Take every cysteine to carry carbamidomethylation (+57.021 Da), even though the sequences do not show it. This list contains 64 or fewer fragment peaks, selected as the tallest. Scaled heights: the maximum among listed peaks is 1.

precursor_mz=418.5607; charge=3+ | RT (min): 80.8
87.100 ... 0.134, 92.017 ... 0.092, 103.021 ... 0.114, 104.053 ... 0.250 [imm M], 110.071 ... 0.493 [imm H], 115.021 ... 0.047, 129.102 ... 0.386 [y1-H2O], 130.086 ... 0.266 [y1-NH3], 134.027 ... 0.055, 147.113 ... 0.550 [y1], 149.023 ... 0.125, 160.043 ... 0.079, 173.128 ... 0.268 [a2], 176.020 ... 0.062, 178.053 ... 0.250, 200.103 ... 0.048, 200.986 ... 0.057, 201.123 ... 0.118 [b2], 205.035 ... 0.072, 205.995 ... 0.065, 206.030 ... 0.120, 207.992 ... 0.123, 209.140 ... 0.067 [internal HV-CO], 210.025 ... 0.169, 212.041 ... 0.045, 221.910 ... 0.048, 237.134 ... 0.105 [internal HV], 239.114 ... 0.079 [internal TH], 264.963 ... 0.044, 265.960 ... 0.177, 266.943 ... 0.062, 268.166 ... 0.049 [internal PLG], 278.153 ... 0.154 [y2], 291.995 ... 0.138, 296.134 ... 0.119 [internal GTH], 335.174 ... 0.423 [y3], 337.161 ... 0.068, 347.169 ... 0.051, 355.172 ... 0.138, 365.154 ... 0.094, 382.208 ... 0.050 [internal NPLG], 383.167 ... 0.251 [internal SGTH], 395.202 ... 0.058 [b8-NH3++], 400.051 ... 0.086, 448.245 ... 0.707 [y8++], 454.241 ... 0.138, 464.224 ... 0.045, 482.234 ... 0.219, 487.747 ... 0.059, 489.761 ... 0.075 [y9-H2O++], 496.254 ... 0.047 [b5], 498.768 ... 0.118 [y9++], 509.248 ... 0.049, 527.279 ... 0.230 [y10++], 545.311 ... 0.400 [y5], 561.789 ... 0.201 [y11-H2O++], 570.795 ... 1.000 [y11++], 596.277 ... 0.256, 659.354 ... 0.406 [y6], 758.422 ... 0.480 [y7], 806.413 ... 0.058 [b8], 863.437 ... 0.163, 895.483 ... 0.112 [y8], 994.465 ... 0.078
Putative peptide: ISGTHVNPLGMK
Confidence: 0.99
Chemical formula: C54H92N16O16S
Calculated mass: 1252.6598 Da
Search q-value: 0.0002

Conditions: Digested with trypsin. Spectrometer: Q Exactive.